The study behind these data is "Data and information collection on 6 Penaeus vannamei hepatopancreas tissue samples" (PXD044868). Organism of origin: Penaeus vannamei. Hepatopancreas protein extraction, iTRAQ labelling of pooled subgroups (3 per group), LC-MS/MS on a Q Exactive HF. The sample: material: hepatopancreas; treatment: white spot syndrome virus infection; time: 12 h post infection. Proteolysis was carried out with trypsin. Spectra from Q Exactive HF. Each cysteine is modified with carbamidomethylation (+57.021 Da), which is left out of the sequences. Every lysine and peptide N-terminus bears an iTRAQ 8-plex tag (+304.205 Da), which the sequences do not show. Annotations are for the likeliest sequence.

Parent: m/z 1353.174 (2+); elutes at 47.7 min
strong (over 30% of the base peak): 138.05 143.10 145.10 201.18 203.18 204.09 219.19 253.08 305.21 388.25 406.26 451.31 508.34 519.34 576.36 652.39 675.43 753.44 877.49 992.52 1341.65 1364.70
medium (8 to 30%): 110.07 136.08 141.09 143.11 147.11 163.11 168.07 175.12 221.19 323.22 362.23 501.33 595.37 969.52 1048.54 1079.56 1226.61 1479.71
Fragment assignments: 451.31 = y1 | 508.34 = y2 | 595.37 = y3 | 652.39 = y4 | 753.44 = y5 | 969.52 = y7 | 1364.70 = y10 | 1479.71 = y11 | 406.26 = b1 | 519.34 = b2 | 576.36 = b3 | 675.43 = b4 | 877.49 = b6 | 992.52 = b7 | 1079.56 = b8 | 1226.61 = b9 | 1341.65 = b10 | 501.33 = b2-H2O
Proposed peptide: TIGVSDDSFN[+0.9840]TFFSETGSGK
Est. probability: 99%
Lower-ranked matches: none found
Mods: deamidation on N10; Elemental formula: C105[13C]14H181N27[15N]2O42; Monoisotopic mass: 2704.3329 Da; Intensity explained: 47%; Bond coverage: 15 of 19; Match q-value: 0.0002; From protein: Tubulin alpha chain (C7M84_012671, A0A3R7PK45)